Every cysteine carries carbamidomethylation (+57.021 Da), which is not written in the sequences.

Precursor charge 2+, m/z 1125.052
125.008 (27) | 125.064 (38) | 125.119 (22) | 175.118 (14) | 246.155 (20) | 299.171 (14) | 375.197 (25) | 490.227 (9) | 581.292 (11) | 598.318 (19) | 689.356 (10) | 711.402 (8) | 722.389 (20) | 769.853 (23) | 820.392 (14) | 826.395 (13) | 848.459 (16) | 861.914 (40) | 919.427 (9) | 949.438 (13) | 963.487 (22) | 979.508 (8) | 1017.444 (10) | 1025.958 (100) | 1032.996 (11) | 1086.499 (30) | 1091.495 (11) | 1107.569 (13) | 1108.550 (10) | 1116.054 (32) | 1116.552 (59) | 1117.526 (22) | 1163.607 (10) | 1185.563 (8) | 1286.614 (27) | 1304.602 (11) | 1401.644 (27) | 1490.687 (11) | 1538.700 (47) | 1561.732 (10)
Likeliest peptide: ALNLDAIHDTVHEMAKDEAR
Certainty: 0.99
Alternatives: nothing close
Molecular formula: C94H153N29O33S | Backbone bonds with an ion: 17 of 19 | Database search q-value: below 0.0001 | Protein's organism: Bacteroides intestinalis | Observed mass: 2248.089 Da | Residues whose order the peaks leave open: A1-L2, A15-K16
Peaks accounted for:
parent-H2O++ isotope	1116.552
y13	1538.700
y15++	861.914
parent-H2O++	1116.054
y9	1086.499
y11	1286.614
y12	1401.644
y3	375.197
y13++	769.853
b9	963.487
y2	246.155
b6	598.318
b8	848.459
y7	820.392
y1	175.118
b3	299.171
y8	949.438
y14++	826.395
b6-NH3	581.292
y18++	1032.996
b11	1163.607
y6	689.356
y4	490.227
y16++	919.427
b7	711.402
y10	1185.563

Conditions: Cleavage enzyme: trypsin. Peptides were fragmented with HCD and the spectra were recorded on Orbitrap Exploris 480.